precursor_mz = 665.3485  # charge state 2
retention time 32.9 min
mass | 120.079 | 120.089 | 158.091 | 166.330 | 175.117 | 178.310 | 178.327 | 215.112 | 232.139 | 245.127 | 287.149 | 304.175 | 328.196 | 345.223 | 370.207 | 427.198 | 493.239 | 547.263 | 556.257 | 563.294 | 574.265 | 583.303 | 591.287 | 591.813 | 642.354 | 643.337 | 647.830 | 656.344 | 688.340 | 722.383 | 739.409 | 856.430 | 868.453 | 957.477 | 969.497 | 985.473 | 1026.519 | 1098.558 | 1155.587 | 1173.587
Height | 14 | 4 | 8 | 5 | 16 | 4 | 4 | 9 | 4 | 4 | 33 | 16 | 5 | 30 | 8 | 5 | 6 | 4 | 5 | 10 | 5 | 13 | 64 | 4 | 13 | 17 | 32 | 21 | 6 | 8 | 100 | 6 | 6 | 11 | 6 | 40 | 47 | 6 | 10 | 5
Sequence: FRGTEPPAELGR
Probability correct: 0.99
PTMs: none
Precursor error: -0.9 ppm
Share of listed intensity explained: 86%
Bonds covered: 10 of 11
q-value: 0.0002
Observed mass: 1328.682 Da
Residues whose order the peaks leave open: P7-A8
Fragment assignments: 120.079 [imm(F)]; 158.091 [y1-NH3]; 175.117 [y1]; 215.112 [y2-NH3]; 232.139 [y2]; 287.149 [b2-NH3]; 304.175 [b2]; 328.196 [y3-NH3]; 345.223 [y3]; 370.207 [y7++]; 493.239 [b9++]; 563.294 [a5]; 574.265 [b5-NH3]; 583.303 [y11-NH3++]; 591.287 [b5]; 591.813 [y11++]; 642.354 [y6]; 656.344 [prec-H2O++]; 688.340 [b6]; 722.383 [y7-NH3]; 739.409 [y7]; 856.430 [b8]; 868.453 [y8]; 957.477 [a9]; 969.497 [y9]; 985.473 [b9]; 1026.519 [y10]; 1098.558 [b10]; 1155.587 [b11]

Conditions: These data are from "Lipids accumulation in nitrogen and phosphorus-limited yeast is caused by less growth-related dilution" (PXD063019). Species in the dataset: Yarrowia lipolytica and Rhodotorula toruloides. The sample: strain: IFO0880; material: cells; method: label-free data-dependent acquisition, Orbitrap Fusion Lumos. Protease: trypsin. Fragmentation: HCD.